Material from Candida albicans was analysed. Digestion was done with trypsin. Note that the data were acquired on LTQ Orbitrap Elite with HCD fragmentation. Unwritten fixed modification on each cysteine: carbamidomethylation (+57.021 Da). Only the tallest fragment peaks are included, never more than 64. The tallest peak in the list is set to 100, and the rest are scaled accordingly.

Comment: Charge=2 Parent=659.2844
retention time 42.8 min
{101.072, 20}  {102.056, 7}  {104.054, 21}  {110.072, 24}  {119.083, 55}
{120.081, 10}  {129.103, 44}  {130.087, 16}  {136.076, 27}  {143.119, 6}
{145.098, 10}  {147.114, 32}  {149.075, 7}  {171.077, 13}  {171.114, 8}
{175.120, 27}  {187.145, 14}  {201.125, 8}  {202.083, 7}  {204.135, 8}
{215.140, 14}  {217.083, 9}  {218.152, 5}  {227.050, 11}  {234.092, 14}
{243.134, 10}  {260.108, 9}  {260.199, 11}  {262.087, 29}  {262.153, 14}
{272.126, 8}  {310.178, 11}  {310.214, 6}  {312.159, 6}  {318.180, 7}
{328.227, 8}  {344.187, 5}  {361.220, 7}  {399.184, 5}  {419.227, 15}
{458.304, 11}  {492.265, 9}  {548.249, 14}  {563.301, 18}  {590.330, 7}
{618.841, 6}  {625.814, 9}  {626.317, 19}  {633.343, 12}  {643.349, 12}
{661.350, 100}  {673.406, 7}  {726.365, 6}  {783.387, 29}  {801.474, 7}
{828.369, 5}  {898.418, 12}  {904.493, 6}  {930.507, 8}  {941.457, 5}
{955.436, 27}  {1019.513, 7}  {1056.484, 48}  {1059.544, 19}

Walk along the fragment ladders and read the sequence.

The neutral mass of the precursor (m/z 659.2844, 2+) is 1316.554 Da.

y series, C-terminal residue first, counted from water plus a proton (19.018):
y1 175.120: +156.102 = R
y2 262.153: +87.033 = S
y3 361.220: +99.067 = V
y4 492.265: +131.045 = M
y5 563.301: +71.036 = A
y6 726.365: +163.064 = Y
y7 783.387: +57.022 = G
y8 898.418: +115.031 = D
y9 955.436: +57.018 = G
y10 1056.484: +101.048 = T
Whole peptide (MH+) minus the last y ion: 261.08 = perhaps C(+57.02) + T, or M(+15.99) + N (order unknown)

That gives [261.08]TGDGYAMVSR; these steps do not settle the rest.

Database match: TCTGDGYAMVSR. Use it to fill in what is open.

TC[Carbamidomethyl] accounts for the 261.08 gap (calc. 261.078).
Peptide mass: 1316.549 Da (calculated).

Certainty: very high, 99%
Peaks accounted for: 175.12 (y1 +R), 262.15 (y2 +S), 361.22 (y3 +V), 492.27 (y4 +M), 563.30 (y5 +A), 726.37 (y6 +Y), 783.39 (y7 +G), 898.42 (y8 +D), 955.44 (y9 +G), 1056.48 (y10 +T), 262.09 (b2 +TC), 234.09 (a2), 104.05 (Imm-M), 136.08 (Imm-Y)